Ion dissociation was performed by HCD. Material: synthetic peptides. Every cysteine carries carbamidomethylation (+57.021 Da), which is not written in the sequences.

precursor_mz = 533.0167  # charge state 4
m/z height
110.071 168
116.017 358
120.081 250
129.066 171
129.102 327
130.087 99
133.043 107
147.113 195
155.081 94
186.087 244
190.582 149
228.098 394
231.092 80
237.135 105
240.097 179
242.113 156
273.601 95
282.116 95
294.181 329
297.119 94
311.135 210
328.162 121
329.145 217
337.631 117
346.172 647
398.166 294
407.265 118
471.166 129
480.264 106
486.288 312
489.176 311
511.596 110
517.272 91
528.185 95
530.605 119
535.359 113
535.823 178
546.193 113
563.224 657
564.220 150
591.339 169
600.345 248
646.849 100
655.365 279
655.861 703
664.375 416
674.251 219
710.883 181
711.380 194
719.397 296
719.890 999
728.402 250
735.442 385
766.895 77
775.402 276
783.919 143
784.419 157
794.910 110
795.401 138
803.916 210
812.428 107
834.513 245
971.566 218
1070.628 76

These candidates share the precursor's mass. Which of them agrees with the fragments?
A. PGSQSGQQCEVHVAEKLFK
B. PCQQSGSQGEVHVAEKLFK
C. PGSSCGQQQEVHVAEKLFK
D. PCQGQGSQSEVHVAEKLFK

Option: C; peptide: PGSSCGQQQEVHVAEKLFK. The number of matched b and y ions is 13 for A, 11 for B, 19 for C and 11 for D.

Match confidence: almost certain
What each peak is: 110.071 is imm H, 120.081 is imm F, 129.102 is y1-H2O, 130.087 is y1-NH3, 133.043 is imm C(cam), 147.113 is y1, 155.081 is b2, 186.087 is int(GQ), 237.135 is int(VH), 242.113 is b3, 294.181 is y2, 311.135 is b4-H2O, 329.145 is b4, 407.265 is y3, 471.166 is b5-H2O, 486.288 is y8 2+, 489.176 is b5, 528.185 is b6-H2O, 535.359 is y4, 535.823 is y9 2+, 546.193 is b6, 591.339 is y10-H2O 2+, 600.345 is y10 2+, 655.365 is y11-H2O 2+, 655.861 is y11-NH3 2+, 664.375 is y11 2+, 674.251 is b7, 719.397 is y12-H2O 2+, 719.890 is y12-NH3 2+, 728.402 is y12 2+, 735.442 is y6, 783.919 is y13-NH3 2+, 784.419 is y13-NH3 2+ isotope, 812.428 is y14-NH3 2+, 834.513 is y7, 971.566 is y8, 1070.628 is y9